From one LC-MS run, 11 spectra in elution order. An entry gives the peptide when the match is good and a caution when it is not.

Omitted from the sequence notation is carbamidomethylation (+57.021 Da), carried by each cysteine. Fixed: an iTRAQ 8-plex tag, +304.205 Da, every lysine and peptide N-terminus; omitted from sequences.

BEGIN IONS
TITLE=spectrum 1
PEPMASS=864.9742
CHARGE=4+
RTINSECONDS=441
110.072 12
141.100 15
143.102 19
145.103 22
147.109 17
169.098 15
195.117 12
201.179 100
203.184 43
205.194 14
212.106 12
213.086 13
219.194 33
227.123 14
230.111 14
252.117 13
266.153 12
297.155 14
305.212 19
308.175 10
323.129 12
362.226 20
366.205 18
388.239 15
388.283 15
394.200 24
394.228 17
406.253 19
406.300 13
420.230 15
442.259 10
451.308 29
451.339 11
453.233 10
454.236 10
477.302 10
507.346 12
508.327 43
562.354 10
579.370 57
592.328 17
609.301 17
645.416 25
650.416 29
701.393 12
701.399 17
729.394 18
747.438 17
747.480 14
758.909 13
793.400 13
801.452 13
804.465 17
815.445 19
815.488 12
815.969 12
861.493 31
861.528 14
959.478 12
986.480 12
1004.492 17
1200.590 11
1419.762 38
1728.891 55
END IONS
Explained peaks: 451.31 -> y1 +K; 508.33 -> y2 +G; 579.37 -> y3 +A; 650.42 -> y4 +A; 747.48 -> y5 +P; 861.49 -> y7 +GG; 406.25 -> b1 +T; 592.33 -> b3 +EG; 729.39 -> b4 +H; 1419.76 -> b7 +EEK; 758.91 -> b8^2 +P; 815.45 -> b9^2 +L; 562.35 -> y3-NH3; 394.23 -> y6-NH3^2; 701.39 -> b7-H2O^2; 297.16 -> int PAQ; 110.07 -> imm. H; 305.21 -> cleaved tag
Interpretation: TEGHEEKPLPPAQSQTQEGGPAAGK
Match probability: 90%
Molecular formula: C128[13C]21H242N41[15N]3O49
Error: +7.6 ppm

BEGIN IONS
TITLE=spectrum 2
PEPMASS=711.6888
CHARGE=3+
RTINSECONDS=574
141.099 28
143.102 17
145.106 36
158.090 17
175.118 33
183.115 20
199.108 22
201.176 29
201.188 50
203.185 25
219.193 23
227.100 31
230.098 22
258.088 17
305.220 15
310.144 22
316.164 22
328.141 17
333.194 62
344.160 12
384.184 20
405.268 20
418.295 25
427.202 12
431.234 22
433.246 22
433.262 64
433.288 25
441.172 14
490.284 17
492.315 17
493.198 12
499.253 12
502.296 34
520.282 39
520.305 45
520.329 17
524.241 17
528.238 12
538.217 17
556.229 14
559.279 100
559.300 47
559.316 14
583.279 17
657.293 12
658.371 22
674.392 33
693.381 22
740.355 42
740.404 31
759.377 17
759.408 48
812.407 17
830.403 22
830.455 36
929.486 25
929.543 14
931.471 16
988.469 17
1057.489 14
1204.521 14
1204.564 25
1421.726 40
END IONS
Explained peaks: 175.12 -> y1 +R; 333.19 -> y3 +TG; 559.28 -> y5 +PE; 759.41 -> y7 +TV; 520.31 -> b2 +QS; 931.47 -> b6; 988.47 -> b7 +G; 1204.56 -> b9 +SE; 158.09 -> y1-NH3; 316.16 -> y3-NH3; 502.30 -> b2-H2O; 1057.49 -> b8-H2O; 405.27 -> a1; 492.32 -> a2
Interpretation: QSPGPCGSEVATVPETGR
Match probability: 90%
Molecular formula: C81[13C]7H145N26[15N]O32S
Error: -1.4 ppm

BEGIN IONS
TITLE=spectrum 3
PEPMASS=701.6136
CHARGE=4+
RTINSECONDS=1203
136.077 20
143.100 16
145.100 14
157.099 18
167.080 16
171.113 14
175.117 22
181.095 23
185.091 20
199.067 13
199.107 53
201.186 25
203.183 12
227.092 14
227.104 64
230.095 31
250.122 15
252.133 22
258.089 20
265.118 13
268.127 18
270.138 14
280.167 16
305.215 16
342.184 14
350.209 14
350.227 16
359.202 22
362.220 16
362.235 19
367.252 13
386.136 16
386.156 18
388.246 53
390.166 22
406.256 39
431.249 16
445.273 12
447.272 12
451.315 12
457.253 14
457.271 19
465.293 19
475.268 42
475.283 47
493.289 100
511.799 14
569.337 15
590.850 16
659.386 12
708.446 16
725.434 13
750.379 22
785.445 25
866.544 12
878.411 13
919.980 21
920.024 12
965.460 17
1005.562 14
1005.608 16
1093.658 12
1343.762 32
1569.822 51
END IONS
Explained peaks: 175.12 -> y1 +R; 359.20 -> y3 +PS; 725.43 -> y6 +PIR; 511.80 -> y9^2 +PSL; 1093.66 -> y10 +A; 590.85 -> y11^2 +S; 1343.76 -> y12 +Y; 1569.82 -> y14 +PE; 919.98 -> y17^2 +PTA; 406.26 -> b1 +T; 493.29 -> b2 +S; 750.38 -> b4 +PC; 878.41 -> b5 +Q; 965.46 -> b6 +S; 1005.56 -> y9-NH3; 475.28 -> b2-H2O; 465.29 -> a2; 390.17 -> int PEY; 136.08 -> imm. Y
Interpretation: TSPCQSPTAPEYSAPSLPIRPSR
Match probability: 99%
Molecular formula: C114[13C]7H195N34[15N]O39S
Error: -0.9 ppm

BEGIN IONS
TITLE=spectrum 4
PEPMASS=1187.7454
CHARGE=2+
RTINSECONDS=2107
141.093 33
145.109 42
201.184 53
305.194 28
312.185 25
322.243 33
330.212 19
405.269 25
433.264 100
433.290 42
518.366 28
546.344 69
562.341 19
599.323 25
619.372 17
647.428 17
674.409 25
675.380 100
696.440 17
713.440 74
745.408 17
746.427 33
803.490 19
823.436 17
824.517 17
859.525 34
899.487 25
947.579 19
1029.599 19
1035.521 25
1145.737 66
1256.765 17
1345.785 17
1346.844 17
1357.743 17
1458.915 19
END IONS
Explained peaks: 713.44 -> y6; 1145.74 -> y7 +K; 1345.79 -> y9 +AE; 1458.92 -> y10 +L; 433.26 -> b1 +Q; 746.43 -> b4 +LEA; 859.53 -> b5 +L; 1256.77 -> y8-H2O; 405.27 -> a1; 518.37 -> a2
Interpretation: QLEALGLAEKPQLVTR
Match probability: 90%
Molecular formula: C92[13C]14H184N28[15N]2O30
Error: +23.5 ppm

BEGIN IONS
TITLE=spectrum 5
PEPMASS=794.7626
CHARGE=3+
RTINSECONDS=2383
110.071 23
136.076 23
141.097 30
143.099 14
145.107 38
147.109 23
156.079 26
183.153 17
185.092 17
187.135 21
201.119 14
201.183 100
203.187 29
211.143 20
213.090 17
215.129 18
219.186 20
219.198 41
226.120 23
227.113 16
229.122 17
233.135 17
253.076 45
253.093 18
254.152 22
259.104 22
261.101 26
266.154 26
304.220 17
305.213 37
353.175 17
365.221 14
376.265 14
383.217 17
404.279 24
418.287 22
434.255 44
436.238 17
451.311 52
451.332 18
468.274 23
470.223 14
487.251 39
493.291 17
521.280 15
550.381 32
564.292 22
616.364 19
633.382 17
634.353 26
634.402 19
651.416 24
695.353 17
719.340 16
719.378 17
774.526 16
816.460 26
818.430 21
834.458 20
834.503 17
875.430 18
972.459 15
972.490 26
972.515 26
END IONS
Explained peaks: 719.34 -> y7; 818.43 -> y8 +V; 875.43 -> y9 +G; 972.49 -> y10 +P; 434.26 -> b1 +E; 521.28 -> b2 +S; 834.50 -> b5 +LLS; 616.36 -> b3-H2O; 493.29 -> a2; 305.21 -> cleaved tag
Interpretation: ESLLSPPAVPDPGVMTPGSAR
Match probability: 90%
Molecular formula: C97[13C]7H172N27[15N]O33S
Error: +3.9 ppm

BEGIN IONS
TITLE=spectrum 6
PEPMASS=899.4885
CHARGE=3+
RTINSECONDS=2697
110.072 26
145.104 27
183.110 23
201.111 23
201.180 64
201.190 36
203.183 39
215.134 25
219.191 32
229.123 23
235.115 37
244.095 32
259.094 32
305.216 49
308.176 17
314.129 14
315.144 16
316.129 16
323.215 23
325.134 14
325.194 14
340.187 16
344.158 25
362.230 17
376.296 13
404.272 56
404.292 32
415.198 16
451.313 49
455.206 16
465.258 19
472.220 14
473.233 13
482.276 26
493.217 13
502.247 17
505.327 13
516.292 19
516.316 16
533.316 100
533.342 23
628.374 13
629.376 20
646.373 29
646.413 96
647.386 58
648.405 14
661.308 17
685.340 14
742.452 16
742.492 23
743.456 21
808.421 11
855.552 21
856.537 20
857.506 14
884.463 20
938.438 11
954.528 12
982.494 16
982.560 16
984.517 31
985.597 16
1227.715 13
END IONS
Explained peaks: 482.28 -> y4; 982.56 -> y9; 516.32 -> b3 +PGG; 855.55 -> b6 +LLL; 465.26 -> y4-NH3; 110.07 -> imm. H
Interpretation: PGGLLLGDEAPNFEANTTIGHIR
Match probability: 60%
Runners-up: PRAVEAAAAAVAATAPGPEMVERR selected as M+1 (15%)

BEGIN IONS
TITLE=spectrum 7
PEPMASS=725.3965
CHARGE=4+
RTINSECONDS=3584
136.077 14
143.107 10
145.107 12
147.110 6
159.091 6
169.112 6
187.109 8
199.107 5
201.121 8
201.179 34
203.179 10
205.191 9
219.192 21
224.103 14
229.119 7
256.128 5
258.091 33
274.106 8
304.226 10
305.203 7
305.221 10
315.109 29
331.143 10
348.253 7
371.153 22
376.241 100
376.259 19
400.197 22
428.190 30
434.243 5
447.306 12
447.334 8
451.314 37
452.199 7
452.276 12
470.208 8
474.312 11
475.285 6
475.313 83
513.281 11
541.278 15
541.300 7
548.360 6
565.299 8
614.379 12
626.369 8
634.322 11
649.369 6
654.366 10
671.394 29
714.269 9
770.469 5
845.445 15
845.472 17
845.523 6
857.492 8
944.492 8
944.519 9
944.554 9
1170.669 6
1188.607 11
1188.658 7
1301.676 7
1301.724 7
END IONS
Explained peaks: 451.31 -> y1 +K; 614.38 -> y2 +Y; 671.39 -> y3 +G; 770.47 -> y4 +V; 857.49 -> y5 +S; 1170.67 -> y8 +LLS; 376.24 -> b1 +A; 475.31 -> b2 +V; 845.47 -> b6; 944.52 -> b7 +V; 1188.61 -> b9 +ED; 1301.68 -> b10 +L; 654.37 -> y3-NH3; 348.25 -> a1; 256.13 -> int PTG; 315.11 -> int PCG; 331.14 -> int CGL; 371.15 -> int PTGD; 428.19 -> int LPCG; 541.28 -> int PCGLL; 136.08 -> imm. Y
Interpretation: AVPTGDVEDLPCGLLLSSVGYK
Match probability: 90%
Molecular formula: C115[13C]14H212N30[15N]2O40S
Error: -3.5 ppm

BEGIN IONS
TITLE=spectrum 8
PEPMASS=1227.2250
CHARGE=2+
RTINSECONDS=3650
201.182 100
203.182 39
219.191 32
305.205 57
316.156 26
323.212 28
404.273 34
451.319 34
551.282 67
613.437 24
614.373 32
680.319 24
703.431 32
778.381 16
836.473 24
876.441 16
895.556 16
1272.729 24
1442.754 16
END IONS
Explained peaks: 451.32 -> y1 +K; 614.37 -> y2 +Y; 551.28 -> b2 +MD; 680.32 -> b3 +E; 1272.73 -> b8
Interpretation: MDELRPLIPVLEEYK
Match probability: 90%
Molecular formula: C98[13C]14H185N25[15N]2O31S
Error: +20.1 ppm

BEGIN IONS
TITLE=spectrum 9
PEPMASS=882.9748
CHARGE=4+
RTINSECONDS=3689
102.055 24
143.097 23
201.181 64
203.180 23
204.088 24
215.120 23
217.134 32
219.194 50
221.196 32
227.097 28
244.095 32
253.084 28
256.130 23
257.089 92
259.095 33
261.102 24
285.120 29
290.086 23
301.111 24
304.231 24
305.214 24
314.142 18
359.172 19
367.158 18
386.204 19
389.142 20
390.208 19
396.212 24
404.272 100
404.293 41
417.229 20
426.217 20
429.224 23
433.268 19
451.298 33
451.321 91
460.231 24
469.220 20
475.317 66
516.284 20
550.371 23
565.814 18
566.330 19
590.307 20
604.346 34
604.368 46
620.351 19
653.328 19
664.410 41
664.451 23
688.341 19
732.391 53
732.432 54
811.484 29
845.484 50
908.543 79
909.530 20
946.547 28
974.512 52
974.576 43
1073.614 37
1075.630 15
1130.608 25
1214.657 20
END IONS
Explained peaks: 451.32 -> y1 +K; 811.48 -> y5; 908.54 -> y6 +P; 475.32 -> b2 +VA; 604.37 -> b3 +E; 732.43 -> b4 +Q; 1073.61 -> b7 +LEV; 590.31 -> y8-H2O^2; 359.17 -> int PFGG; 102.06 -> imm. E; 305.21 -> cleaved tag
Interpretation: VAEQLEVGM[+15.9949]VGVNEGLISSVECPFGGVK
Match probability: 90%
Molecular formula: C140[13C]14H254N38[15N]2O49S2
Error: +6.7 ppm

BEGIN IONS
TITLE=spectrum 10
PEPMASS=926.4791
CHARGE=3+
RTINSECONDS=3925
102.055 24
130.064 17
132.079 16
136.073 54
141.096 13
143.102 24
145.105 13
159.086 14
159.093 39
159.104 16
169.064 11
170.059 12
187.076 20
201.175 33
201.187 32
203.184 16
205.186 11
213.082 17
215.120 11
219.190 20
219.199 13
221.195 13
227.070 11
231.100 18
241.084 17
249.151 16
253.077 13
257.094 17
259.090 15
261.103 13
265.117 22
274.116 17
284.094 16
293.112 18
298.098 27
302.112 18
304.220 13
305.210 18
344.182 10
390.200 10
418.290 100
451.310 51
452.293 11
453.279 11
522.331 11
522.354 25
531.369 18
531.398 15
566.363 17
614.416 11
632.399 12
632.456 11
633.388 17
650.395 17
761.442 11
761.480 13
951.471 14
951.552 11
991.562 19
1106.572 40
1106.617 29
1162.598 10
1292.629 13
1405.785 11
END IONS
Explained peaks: 451.31 -> y1 +K; 522.35 -> y2 +A; 418.29 -> b1 +L; 531.37 -> b2 +L; 761.48 -> b4 +TE; 991.56 -> b6 +TE; 1106.57 -> b7 +D; 632.40 -> y3-H2O; 633.39 -> y3-NH3; 614.42 -> b3-H2O; 102.06 -> imm. E; 136.07 -> imm. Y; 159.09 -> imm. W; 305.21 -> cleaved tag
Interpretation: LLTETEDWLYEEGEDQAK
Match probability: 90%
Molecular formula: C109[13C]14H189N27[15N]2O43
Error: +9.0 ppm

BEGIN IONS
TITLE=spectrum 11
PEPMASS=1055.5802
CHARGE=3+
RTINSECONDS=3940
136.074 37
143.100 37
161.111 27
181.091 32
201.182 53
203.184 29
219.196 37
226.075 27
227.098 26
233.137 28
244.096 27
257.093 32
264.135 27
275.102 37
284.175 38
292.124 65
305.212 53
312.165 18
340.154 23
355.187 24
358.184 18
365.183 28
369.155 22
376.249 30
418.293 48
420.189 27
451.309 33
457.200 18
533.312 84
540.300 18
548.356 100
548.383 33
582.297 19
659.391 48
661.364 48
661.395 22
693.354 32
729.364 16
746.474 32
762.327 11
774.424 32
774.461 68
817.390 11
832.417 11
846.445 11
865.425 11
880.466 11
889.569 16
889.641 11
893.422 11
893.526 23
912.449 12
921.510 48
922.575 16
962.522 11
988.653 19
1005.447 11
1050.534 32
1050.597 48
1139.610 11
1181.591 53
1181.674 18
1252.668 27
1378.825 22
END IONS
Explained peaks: 548.38 -> y2 +PK; 889.57 -> y5 +LVE; 988.65 -> y6 +V; 1378.83 -> y9 +YQV; 418.29 -> b1 +L; 661.40 -> b3 +DQ; 774.46 -> b4 +L; 1050.60 -> b6 +FE; 1252.67 -> b8 +MA; 659.39 -> y3-H2O; 746.47 -> a4; 136.07 -> imm. Y; 305.21 -> cleaved tag
Interpretation: LDQLFEMADQYQYQVVLVEPK
Match probability: 90%
Molecular formula: C131[13C]14H226N32[15N]2O42S
Error: +14.6 ppm

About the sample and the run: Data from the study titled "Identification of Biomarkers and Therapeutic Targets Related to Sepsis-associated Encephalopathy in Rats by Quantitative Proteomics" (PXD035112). Organism(s): Rattus norvegicus. Sample conditions: strain: Sprague-Dawley; material: whole brain tissue; time: 24 h after surgery; mixed groups: cecal ligation and puncture sepsis and sham surgery. Digestion protease: trypsin. Run on TripleTOF 5600.